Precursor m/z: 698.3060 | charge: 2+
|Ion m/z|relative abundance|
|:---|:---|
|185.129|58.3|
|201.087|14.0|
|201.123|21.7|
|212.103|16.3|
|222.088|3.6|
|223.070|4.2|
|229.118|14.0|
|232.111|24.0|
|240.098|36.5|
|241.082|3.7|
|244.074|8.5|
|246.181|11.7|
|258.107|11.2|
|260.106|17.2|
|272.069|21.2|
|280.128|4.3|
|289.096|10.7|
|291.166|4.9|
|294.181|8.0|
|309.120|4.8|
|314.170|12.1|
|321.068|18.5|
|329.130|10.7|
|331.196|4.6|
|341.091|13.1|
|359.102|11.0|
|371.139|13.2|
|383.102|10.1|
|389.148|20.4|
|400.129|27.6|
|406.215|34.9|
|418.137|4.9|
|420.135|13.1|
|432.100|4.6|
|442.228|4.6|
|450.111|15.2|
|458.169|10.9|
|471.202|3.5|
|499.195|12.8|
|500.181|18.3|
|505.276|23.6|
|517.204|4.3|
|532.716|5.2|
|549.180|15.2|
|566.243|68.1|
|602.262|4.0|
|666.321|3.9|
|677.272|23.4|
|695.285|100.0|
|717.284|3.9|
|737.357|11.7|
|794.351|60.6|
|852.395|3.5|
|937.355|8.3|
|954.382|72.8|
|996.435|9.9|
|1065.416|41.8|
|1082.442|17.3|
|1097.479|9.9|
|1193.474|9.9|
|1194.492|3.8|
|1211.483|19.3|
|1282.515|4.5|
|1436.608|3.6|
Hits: {"LAEQC(+57.02)VEC(+57.02)C(+57.02)VK": 0.99}
Theoretical neutral mass: 1394.5992 Da
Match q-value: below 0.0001
Source protein: Dynein (LMXM_31_1060, E9B2N1)
Species: Leishmania mexicana
Neutral mass: 1394.597 Da
Fragment ions:
- y5, 695.285
- y7, 954.382
- y4, 566.243
- y6, 794.351
- b2, 185.129
- y8-NH3, 1065.416
- internal EQ-H2O, 240.098
- y3, 406.215
- internal EQC(+57.02)-H2O, 400.129
- internal C(+57.02)V-CO, 232.111
- y5-H2O, 677.272
- internal VE-CO, 201.123
- internal C(+57.02)VE, 389.148
- y9, 1211.483
- internal C(+57.02)C(+57.02), 321.068
- y8, 1082.442
- internal C(+57.02)V, 260.106
- internal C(+57.02)VEC(+57.02), 549.180
- internal EC(+57.02)C(+57.02), 450.111
- internal AE, 201.087
- internal VE, 229.118
- internal C(+57.02)VE-H2O, 371.139
- internal C(+57.02)C(+57.02)V, 420.135
- b3, 314.170
- y2, 246.181
- internal EQ, 258.107
- internal QC(+57.02), 289.096
- y9-H2O, 1193.474
- y7-NH3, 937.355
- y8-H2O 2+, 532.716
- internal EQC(+57.02), 418.137
- internal EC(+57.02)C(+57.02)-H2O, 432.100
- b4, 442.228
- y10, 1282.515
- internal EQC(+57.02)V, 517.204
- b5, 602.262

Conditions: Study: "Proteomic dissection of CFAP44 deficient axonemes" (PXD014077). The specimen is from Leishmania mexicana MHOM/GT/2001/U1103. Experimental condition: strain: MHOM/GT/2001/U1103 Cas9 T7; material: flagellar skeletons (axonemes) of promastigotes; genotype: parental (Cas9 T7); extract: detergent- and salt-insoluble flagellar skeleton fraction. The enzyme used for digestion was trypsin. MS2 spectra: HCD, acquired on Q Exactive.